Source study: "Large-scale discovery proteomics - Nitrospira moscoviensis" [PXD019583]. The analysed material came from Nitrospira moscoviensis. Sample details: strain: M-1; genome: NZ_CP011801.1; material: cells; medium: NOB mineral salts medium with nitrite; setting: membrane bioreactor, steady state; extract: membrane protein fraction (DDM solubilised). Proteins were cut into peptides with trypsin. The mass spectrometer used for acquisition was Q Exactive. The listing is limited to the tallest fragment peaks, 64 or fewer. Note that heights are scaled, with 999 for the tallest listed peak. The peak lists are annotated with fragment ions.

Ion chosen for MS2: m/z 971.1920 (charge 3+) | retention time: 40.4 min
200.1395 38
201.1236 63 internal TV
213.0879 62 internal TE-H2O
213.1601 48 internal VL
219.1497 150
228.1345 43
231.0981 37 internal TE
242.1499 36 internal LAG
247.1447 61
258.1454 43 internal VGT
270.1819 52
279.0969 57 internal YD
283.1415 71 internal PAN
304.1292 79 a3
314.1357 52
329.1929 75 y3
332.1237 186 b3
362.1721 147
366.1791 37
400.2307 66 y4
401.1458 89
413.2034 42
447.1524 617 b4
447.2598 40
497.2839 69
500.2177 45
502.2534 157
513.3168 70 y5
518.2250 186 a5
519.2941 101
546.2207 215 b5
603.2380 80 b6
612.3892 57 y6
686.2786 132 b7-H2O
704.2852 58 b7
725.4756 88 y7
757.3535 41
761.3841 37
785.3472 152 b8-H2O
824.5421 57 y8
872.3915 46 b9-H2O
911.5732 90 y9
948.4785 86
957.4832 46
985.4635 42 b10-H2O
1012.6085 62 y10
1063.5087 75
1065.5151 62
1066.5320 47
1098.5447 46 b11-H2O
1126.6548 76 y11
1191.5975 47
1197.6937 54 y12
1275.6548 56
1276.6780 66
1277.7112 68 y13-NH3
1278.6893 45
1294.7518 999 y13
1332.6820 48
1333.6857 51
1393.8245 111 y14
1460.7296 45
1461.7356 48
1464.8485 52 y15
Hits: {"[Gln->pyro-Glu]-QGYDVGTVSLLTETAVPANTSVLVLAGPR": "99%"}
PTMs: cyclisation to pyroglutamate on the N-terminus; Formula: C129H211N33O43; Theoretical neutral mass: 2910.5339 Da; Error: +7.0 ppm; Intensity explained: 68%; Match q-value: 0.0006; Source protein: Uncharacterized protein (NITMOv2_1173, A0A0K2G9R6); Residues: 238-266; Measured neutral mass: 2910.554 Da